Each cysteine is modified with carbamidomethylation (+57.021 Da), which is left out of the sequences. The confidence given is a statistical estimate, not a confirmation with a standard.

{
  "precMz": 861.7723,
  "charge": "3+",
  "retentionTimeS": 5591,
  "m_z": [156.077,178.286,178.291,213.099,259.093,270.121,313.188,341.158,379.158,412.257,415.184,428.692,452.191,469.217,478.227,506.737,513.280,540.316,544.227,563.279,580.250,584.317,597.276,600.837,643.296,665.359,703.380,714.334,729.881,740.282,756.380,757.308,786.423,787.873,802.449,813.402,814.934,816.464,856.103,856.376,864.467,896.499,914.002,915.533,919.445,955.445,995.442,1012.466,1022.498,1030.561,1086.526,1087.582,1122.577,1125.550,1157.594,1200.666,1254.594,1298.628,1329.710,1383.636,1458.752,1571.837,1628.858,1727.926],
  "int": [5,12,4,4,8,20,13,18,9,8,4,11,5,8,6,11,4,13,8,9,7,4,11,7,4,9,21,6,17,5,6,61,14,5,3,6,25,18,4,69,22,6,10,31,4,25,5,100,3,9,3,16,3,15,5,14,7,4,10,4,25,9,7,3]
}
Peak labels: 156.077: y(1); 213.099: y(2); 270.121: y(3); 341.158: y(4); 469.217: y(5); 597.276: y(6); 757.308: y(7); 379.158: y(7)^2; 856.376: y(8); 428.692: y(8)^2; 955.445: y(9); 478.227: y(9)^2; 1012.466: y(10); 506.737: y(10)^2; 1125.550: y(11); 563.279: y(11)^2; 1254.594: y(12); 1383.636: y(13); 1022.498: y(19)^2; 1086.526: y(20)^2; 313.188: b(3); 412.257: b(4); 540.316: b(5); 703.380: b(6); 816.464: b(7); 915.533: b(8); 1030.561: b(9); 1087.582: b(10); 1200.666: b(11); 1329.710: b(12); 1458.752: b(13); 1571.837: b(14); 1628.858: b(15); 1727.926: b(16); 452.191: y(5)-NH3; 580.250: y(6)-NH3; 740.282: y(7)-NH3; 995.442: y(10)-NH3; 856.103: prec-NH3^3; 259.093: int EE; 415.184: int DGLE
Interpretation: IAQVQYLVDGLEEIGVVCQQAGGH
Posterior probability: 0.99
Mods: only the fixed ones | Elemental formula: C112H179N31O37S | Precursor error: +5.9 ppm | Explained intensity: 77% | Bonds covered: 21 of 23 | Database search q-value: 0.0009 | Protein: Tryptophanase (tnaA, Q8XB34) | Position in protein: 335-358 | Organism: Escherichia coli | Measured neutral mass: 2582.295 Da | Cleavage: one end was not made by the enzyme | Residues whose order the peaks leave open: I1-Q3

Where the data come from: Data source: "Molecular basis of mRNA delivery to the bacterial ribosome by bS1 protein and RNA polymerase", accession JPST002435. The sample originates from Escherichia coli. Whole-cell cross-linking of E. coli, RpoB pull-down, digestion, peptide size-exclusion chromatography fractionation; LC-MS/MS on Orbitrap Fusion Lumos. Sample conditions: fraction: peptide SEC fraction 7. Digest: trypsin. Mass spectrometer: Orbitrap Fusion Lumos. Fragmentation method: HCD.